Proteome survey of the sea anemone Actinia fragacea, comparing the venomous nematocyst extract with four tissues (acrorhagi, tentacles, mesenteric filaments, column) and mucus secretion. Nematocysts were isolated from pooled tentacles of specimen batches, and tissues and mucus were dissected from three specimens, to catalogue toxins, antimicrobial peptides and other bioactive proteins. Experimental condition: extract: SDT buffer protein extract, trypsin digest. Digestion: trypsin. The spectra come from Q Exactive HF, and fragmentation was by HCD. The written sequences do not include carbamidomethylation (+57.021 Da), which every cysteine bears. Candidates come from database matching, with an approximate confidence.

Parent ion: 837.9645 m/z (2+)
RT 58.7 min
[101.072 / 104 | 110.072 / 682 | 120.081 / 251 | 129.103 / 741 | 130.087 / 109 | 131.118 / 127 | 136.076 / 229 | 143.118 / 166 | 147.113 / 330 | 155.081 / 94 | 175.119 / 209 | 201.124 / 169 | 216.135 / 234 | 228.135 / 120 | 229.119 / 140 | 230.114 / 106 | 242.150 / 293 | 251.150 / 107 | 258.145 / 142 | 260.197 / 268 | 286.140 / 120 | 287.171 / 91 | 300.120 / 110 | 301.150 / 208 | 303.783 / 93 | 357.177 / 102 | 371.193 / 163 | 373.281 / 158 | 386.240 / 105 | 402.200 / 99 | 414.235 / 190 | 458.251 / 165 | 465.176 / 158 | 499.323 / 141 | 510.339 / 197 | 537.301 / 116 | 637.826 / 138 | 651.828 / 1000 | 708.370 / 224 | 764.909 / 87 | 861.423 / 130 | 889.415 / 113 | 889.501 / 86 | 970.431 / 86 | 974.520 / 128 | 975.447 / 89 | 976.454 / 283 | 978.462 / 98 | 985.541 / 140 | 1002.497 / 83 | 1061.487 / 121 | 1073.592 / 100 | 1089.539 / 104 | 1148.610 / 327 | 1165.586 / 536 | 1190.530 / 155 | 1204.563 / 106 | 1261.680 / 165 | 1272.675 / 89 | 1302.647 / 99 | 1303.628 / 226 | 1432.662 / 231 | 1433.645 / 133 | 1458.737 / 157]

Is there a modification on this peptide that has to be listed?
No reportable modification.

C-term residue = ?
Lysine, symbol K.

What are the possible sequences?
KGDILYNDFVHLIK
Confidence in the match: secure

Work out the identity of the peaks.
- y1, 147.11
- y2, 260.20
- y3, 373.28
- y4, 510.34
- y8, 985.54
- y9, 1148.61
- b3, 301.15
- b4, 414.24
- b10, 1165.59
- b11, 1302.65
- b11^2, 651.83
- b12^2, 708.37
- b13^2, 764.91
- y1-H2O, 129.10
- y1-NH3, 130.09
- a4, 386.24
- int DI-CO, 201.12
- int DI, 229.12
- int HL, 251.15
- int GDI, 286.14
- immonium H, 110.07
- immonium F, 120.08
- immonium Y, 136.08

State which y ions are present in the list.
y1, y2, y3, y4, y8 and y9.

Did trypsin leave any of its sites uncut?
Yes: after K1 (1 in all).

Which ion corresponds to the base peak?
m/z 651.828, ion b11^2, the first 11 residues (KGDILYNDFVH), charge 2+.